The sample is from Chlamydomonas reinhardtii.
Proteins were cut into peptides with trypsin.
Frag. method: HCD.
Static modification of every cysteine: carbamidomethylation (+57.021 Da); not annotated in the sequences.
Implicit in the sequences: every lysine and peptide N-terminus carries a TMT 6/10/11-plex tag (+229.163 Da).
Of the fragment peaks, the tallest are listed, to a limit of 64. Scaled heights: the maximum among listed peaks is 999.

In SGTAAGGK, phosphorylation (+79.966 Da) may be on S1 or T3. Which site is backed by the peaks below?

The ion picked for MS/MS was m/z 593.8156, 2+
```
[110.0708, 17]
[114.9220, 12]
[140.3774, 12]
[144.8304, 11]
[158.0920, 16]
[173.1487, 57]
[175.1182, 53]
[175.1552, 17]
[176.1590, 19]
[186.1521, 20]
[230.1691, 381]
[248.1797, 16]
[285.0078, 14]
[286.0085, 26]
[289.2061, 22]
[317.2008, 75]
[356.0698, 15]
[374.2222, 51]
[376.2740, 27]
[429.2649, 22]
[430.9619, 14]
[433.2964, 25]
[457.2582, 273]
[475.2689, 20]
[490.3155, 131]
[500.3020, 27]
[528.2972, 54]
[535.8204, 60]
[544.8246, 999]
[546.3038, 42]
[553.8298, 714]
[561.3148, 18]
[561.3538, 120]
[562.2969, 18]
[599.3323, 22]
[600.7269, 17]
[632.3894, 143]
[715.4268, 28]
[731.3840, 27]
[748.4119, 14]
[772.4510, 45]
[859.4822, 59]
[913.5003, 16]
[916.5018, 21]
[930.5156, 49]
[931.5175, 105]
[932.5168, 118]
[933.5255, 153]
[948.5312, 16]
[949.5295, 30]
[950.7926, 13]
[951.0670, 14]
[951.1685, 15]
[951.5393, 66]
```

It sits on T3: SGT[+79.9663]AAGGK. b1 at 317.2008 and b2 at 374.2222: consistent with T3, not with S1.

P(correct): 99%
What each peak is: y1 (376.2740) | y2 (433.2964) | y3 (490.3155) | y4 (561.3538) | y5 (632.3894) | b1 (317.2008) | b2 (374.2222) | y6-H3PO4 (715.4268) | y7-H3PO4 (772.4510) | b3-H3PO4 (457.2582) | b4-H3PO4 (528.2972) | b5-H3PO4 (599.3323) | a1 (289.2061) | precursor-H3PO4++ (544.8246) | tag ion (230.1691)